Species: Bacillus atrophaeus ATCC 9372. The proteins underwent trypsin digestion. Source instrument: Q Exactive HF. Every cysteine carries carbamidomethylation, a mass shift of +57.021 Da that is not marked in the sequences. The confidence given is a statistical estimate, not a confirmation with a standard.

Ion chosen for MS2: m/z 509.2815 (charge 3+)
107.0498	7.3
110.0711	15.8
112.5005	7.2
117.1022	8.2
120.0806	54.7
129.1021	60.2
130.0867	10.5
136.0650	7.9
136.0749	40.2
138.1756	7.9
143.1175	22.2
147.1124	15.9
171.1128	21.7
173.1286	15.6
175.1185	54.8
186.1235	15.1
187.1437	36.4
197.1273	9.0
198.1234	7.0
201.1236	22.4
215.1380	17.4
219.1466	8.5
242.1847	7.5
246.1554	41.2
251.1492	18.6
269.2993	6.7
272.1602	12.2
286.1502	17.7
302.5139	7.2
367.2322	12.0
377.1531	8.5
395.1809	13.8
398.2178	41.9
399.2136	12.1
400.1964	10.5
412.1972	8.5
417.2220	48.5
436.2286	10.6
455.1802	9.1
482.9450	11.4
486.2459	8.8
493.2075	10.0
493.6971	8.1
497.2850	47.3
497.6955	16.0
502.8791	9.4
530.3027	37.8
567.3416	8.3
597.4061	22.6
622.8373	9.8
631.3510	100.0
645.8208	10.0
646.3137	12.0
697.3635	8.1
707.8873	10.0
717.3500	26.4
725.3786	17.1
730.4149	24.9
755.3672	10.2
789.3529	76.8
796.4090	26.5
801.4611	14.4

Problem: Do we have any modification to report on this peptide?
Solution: Nope.

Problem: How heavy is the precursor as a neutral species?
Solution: M = (m/z − 1.00728) × 3 = 1524.823 Da.

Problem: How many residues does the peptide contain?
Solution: 13 amino acid residues.

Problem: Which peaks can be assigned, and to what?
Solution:
  175.12 y1
  417.22 y3
  530.30 y4
  631.35 y5
  730.41 y6
  801.46 y7
  251.15 b2
  398.22 b3
  497.29 b4
  725.38 b6
  796.41 b7
  286.15 y2-NH3
  400.20 y3-NH3
  143.12 int. AV-CO
  171.11 int. AV
  173.13 int. VT-CO
  187.14 int. TL-CO
  197.13 int. VP
  201.12 int. VT
  215.14 int. TL
  272.16 int. AVT
  110.07 immonium H
  120.08 immonium F

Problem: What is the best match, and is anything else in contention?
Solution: IHFVPMAVTLNQR
ID confidence: 99%

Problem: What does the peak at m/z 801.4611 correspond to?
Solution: The ion at m/z 801.4611 is y7, corresponding to the last 7 residues (AVTLNQR), charge 1+.

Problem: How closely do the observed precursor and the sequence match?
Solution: The calculated m/z comes out at 509.2818, for an error of -0.5 ppm.

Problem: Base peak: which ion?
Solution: Peak at m/z 631.3510, assigned y5: the last 5 residues (TLNQR), charge 1+.